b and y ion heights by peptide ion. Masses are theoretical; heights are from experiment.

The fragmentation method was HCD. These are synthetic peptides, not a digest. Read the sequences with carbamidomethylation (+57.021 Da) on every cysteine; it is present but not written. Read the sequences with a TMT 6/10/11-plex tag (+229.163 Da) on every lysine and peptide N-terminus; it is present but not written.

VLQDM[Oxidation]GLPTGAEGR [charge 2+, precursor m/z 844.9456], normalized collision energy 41
175.12	28.0 y1
232.14	57.0 y2
329.24	100.0 b1
361.18	7.0 y3
432.22	6.0 y4
442.32	50.0 b2
489.24	31.0 y5
570.38	23.0 b3
590.29	4.0 y6
685.41	44.0 b4
687.34	38.0 y7
800.43	7.0 y8
832.44	2.0 b5
857.45	32.0 y9
889.47	8.0 b6
1002.55	2.0 b7

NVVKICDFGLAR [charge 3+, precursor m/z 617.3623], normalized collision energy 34
175.12	22.0 y1
344.21	10.0 b1
443.28	6.0 b2
450.31	11.0 b4++
506.85	11.0 b5++
542.35	6.0 b3
563.33	63.0 y5
586.86	6.0 b6++
644.38	100.0 b7++
654.87	7.0 y9++
704.40	10.0 y10++
717.91	7.0 b8++
746.42	36.0 b9++
753.94	4.0 y11++
802.97	20.0 b10++
838.48	21.0 b11++
951.47	3.0 y8

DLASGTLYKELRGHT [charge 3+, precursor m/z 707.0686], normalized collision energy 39
120.07	1.0 y1
257.12	11.0 y2
314.15	8.0 y3
345.20	100.0 b1
458.28	34.0 b2
470.25	6.0 y4
529.32	29.0 b3
535.32	2.0 y7++
583.33	20.0 y5
616.35	13.0 b4
616.85	3.0 y8++
673.37	34.0 b5
704.42	11.0 b9++
712.37	7.0 y6
723.92	2.0 y10++
752.43	2.0 y11++
768.94	21.0 b10++
774.42	21.0 b6
795.94	2.0 y12++
825.48	5.0 b11++
831.46	5.0 y13++
887.50	11.0 b7
888.00	7.0 y14++
903.53	2.0 b12++
1050.57	5.0 b8
1069.63	6.0 y7
1232.69	3.0 y8
1345.78	1.0 y9
1503.85	2.0 y11
1590.88	2.0 y12

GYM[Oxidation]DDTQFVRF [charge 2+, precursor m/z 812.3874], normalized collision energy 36
287.19	18.5 b1
322.19	7.4 y2
421.26	11.1 y3
450.26	14.8 b2
568.32	7.4 y4
597.29	7.4 b3
696.38	18.5 y5
712.32	7.4 b4
797.43	100.0 y6
827.34	14.8 b5
912.46	44.4 y7
928.39	7.4 b6
1027.48	11.1 y8
1056.45	11.1 b7
1203.52	3.7 b8

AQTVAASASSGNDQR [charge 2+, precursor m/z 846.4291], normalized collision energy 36
175.12	11.0 y1
301.21	19.0 b1
303.18	100.0 y2
429.27	19.0 b2
530.31	23.0 b3
629.38	24.0 b4
676.30	3.0 y6
700.42	21.0 b5
763.33	6.0 y7
771.46	20.0 b6
834.37	4.0 y8
858.49	12.0 b7
921.40	12.0 y9
929.53	6.0 b8
992.44	12.0 y10
1016.56	5.0 b9
1063.48	24.0 y11
1103.59	3.0 b10
1162.54	10.0 y12
1263.59	15.0 y13
1274.65	2.0 b12
1389.68	27.0 b13
1391.65	11.0 y14
1517.74	5.0 b14

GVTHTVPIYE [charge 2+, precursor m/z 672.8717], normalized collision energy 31
148.06	2.0 y1
311.12	73.0 y2
363.21	37.0 b5++
386.26	5.0 b2
412.75	49.0 b6++
424.21	4.0 y3
461.27	25.0 b7++
487.31	7.0 b3
517.81	38.0 b8++
521.26	100.0 y4
599.35	8.0 b9++
620.33	4.0 y5
624.37	13.0 b4
725.41	44.0 b5
824.48	80.0 b6
1034.62	3.0 b8

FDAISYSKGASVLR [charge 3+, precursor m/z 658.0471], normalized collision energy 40
175.12	100.0 y1
288.20	9.3 y2
377.24	20.0 b1
387.27	2.7 y3
474.30	6.7 y4
480.31	2.7 y7++
492.27	88.0 b2
523.83	5.3 y8++
545.34	5.3 y5
563.30	50.7 b3
602.36	18.7 y6
605.36	6.7 y9++
648.88	16.0 y10++
676.39	26.7 b4
685.89	8.0 b8++
705.42	6.7 y11++
714.40	12.0 b9++
740.94	28.0 y12++
749.92	13.3 b10++
763.42	18.7 b5
793.43	26.7 b11++
798.45	12.0 y13++
842.97	5.3 b12++
899.51	12.0 b13++
926.48	4.0 b6
959.62	2.7 y7
1013.51	4.0 b7
1046.65	5.3 y8
1296.75	6.7 y10
1585.86	1.3 b11